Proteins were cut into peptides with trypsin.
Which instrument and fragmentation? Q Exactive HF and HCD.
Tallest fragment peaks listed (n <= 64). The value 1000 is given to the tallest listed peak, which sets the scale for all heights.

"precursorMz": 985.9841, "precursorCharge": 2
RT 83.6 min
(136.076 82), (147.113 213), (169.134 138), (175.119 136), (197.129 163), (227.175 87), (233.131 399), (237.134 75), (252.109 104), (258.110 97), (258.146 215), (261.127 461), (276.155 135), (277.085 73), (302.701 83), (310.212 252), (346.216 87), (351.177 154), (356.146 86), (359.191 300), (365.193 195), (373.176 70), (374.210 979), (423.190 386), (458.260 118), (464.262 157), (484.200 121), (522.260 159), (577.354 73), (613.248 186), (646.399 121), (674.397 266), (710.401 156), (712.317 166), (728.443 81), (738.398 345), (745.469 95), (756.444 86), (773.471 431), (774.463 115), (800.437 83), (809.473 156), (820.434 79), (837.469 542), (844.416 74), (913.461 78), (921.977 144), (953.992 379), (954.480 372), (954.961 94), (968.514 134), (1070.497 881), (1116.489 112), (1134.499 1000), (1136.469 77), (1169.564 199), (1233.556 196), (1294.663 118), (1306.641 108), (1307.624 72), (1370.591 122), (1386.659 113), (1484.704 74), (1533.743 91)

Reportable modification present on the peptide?
Yes, this peptide has oxidation on M1 and oxidation on M14.

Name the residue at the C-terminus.
Lysine (K)

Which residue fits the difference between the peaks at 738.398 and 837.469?
The observed gap, 99.071, agrees with the residue mass of valine (V), 99.068.

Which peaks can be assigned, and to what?
* 147.113 = y1+ +K
* 276.155 = y2+ +E
* 423.190 = y3+ +M[Oxidation]
* 522.260 = y4+ +V
* 1134.499 = y9+
* 1233.556 = y10+ +V
* 261.127 = b2+ +M[Oxidation]L
* 374.210 = b3+ +I
* 738.398 = b6+ +LNH
* 837.469 = b7+ +V
* 258.146 = y2-H2O+
* 359.191 = y3-CH4SO+
* 458.260 = y4-CH4SO+
* 1070.497 = y9-CH4SO+
* 1116.489 = y9-H2O+
* 1169.564 = y10-CH4SO+
* 197.129 = b2-CH4SO+
* 310.212 = b3-CH4SO+
* 674.397 = b6-CH4SO+
* 773.471 = b7-CH4SO+
* 820.434 = b7-NH3+
* 233.131 = a2+
* 346.216 = a3+
* 710.401 = a6+
* 809.473 = a7+
* 227.175 = internal-LI
* 237.134 = internal-HV
* 252.109 = internal-NH
* 258.110 = internal-EQ
* 277.085 = internal-M[Oxidation]E
* 351.177 = internal-NHV
* 356.146 = internal-PEE
* 365.193 = internal-LNH
* 464.262 = internal-LNHV
* 484.200 = internal-PEEQ
* 613.248 = internal-PEEQE
* 712.317 = internal-PEEQEV

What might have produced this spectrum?
M[Oxidation]LILNHVPEEQEVM[Oxidation]EK
Certainty: 0.99

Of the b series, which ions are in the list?
b2, b3, b6 and b7.

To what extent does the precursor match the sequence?
The error is +2.4 ppm, given a calculated m/z of 985.9817.

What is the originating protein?
Saposin B-type domain-containing protein (spp-13, O17387, Caenorhabditis elegans), residues 65 to 80.

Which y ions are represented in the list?
y1, y2, y3, y4, y9 and y10.